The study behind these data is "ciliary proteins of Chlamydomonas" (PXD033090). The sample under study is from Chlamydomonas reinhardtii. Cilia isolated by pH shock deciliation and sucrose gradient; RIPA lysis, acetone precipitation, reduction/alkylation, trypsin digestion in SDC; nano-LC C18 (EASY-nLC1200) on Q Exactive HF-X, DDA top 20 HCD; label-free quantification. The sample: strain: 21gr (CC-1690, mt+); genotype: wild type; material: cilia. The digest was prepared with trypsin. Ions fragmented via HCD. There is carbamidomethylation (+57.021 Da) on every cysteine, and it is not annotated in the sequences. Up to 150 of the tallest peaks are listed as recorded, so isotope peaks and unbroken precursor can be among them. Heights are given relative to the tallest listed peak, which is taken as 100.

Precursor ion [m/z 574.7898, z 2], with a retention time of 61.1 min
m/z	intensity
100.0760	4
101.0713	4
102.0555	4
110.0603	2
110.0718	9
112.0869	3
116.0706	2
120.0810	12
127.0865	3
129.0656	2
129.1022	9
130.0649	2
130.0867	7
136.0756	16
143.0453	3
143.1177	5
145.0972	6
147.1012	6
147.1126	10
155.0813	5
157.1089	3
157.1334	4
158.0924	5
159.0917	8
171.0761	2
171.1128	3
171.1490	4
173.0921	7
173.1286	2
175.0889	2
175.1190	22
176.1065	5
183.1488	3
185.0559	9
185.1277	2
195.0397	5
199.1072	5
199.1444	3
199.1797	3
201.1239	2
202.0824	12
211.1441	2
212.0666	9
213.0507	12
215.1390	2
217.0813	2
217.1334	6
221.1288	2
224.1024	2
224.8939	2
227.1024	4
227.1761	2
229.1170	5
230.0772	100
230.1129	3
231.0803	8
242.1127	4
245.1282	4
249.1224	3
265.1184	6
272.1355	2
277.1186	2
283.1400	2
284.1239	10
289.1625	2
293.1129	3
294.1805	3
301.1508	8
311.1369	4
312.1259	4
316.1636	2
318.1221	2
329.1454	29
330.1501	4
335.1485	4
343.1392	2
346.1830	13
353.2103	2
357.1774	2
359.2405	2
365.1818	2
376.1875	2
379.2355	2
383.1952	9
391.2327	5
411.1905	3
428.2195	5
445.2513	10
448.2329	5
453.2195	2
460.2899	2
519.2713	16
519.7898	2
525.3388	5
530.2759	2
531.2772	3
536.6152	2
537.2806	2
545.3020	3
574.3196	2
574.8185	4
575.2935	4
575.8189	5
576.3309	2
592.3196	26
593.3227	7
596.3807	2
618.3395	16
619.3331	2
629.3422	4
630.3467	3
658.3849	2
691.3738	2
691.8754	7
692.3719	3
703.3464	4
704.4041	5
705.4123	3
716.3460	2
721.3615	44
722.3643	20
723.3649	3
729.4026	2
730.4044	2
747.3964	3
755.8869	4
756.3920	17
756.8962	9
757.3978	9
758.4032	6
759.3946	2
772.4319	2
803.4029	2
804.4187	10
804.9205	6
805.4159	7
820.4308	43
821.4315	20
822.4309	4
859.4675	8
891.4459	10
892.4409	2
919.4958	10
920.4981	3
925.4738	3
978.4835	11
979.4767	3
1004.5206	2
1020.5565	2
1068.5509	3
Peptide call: DNVVEFVGNR
Confidence: 0.99
Elemental formula: C49H77N15O17 | Intensity explained: 49% | Cleavages seen: 8 of 9 | Source protein: Calcium-transporting ATPase (CHLRE_02g145100v5, A0A2K3E3U6) | Residues: 434-443 | Protein's organism: Chlamydomonas reinhardtii | Neutral mass: 1147.565 Da | Residues whose order the peaks leave open: D1-N2
Fragment matches: 175.1190 = y1, 289.1625 = y2, 346.1830 = y3, 445.2513 = y4, 592.3196 = y5, 721.3615 = y6, 820.4308 = y7, 919.4958 = y8, 230.0772 = b2, 329.1454 = b3, 157.1089 = y1-H2O, 158.0924 = y1-NH3, 272.1355 = y2-NH3, 703.3464 = y6-H2O, 212.0666 = b2-H2O, 213.0507 = b2-NH3, 311.1369 = b3-H2O, 411.1905 = b4-NH3, 202.0824 = a2, 301.1508 = a3, 171.1490 = internal VV-CO, 199.1444 = internal VV, 201.1239 = internal VE-CO, 229.1170 = internal VE, 249.1224 = internal EF-CO, 277.1186 = internal EF, 376.1875 = internal VEF, 102.0555 = imm. E, 112.0869 = imm. R-NH3, 120.0810 = imm. F, 231.0803 = b2 isotope, 330.1501 = b3 isotope, 593.3227 = y5 isotope, 722.3643 = y6 isotope, 723.3649 = y6 2nd isotope, 821.4315 = y7 isotope, 822.4309 = y7 2nd isotope, 920.4981 = y8 isotope
Probably mixed in: ATSSWVALCR, 2+, precursor 575.79. Ions: 173.0921 = b2, 335.1485 = y2, 448.2329 = y3, 519.2713 = y4, 618.3395 = y5, 804.4187 = y6, 891.4459 = y7, 978.4835 = y8